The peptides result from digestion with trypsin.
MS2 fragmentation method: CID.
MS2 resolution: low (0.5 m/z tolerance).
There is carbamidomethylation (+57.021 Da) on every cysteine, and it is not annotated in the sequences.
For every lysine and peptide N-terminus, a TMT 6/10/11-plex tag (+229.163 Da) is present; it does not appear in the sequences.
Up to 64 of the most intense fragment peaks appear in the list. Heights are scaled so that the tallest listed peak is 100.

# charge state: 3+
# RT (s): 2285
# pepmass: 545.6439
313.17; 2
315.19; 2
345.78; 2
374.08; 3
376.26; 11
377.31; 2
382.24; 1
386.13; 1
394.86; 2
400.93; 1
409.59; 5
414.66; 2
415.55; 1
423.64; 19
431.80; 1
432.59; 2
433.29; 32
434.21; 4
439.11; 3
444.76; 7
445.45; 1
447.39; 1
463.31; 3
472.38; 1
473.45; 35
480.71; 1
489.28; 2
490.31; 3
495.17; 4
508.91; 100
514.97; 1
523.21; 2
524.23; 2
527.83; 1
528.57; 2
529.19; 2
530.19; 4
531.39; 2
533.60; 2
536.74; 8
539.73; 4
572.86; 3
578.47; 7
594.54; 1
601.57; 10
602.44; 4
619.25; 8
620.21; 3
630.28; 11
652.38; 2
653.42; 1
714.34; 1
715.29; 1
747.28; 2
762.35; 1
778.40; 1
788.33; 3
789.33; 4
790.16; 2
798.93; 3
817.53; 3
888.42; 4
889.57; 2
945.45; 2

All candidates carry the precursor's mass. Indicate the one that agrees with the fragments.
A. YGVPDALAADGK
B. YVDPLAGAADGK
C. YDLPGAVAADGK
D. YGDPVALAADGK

Best fit: B
Match counts for b and y ions: 6 for A, 11 for B, 7 for C and 5 for D.

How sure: confident
What each peak is: y1 = 376.26 | y2 = 433.29 | y4 = 619.25 | b5 = 817.53 | b6 = 888.42 | b6(2+) = 444.76 | b7(2+) = 473.45 | b8(2+) = 508.91 | b11(2+) = 630.28 | b10(2+) or y4-H2O = 601.57 | y1+i = 377.31 | y2+i = 434.21 | y4+i = 620.21 | b6+i = 889.57